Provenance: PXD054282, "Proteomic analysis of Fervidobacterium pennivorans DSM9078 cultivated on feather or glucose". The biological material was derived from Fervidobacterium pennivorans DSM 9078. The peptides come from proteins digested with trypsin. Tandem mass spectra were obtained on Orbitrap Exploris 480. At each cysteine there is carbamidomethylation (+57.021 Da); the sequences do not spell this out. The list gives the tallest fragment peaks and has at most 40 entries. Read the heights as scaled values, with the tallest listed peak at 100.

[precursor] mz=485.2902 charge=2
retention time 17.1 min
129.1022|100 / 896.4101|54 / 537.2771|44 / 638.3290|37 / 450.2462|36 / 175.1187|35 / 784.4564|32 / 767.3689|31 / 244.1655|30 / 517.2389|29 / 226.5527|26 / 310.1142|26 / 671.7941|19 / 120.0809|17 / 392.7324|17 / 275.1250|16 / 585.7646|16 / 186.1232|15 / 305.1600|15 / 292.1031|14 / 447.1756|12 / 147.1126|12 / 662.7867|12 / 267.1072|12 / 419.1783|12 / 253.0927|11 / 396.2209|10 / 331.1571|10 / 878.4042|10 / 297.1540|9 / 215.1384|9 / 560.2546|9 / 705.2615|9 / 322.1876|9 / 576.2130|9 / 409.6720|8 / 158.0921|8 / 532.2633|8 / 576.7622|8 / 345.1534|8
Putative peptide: no confident match
Observed mass: 968.566 Da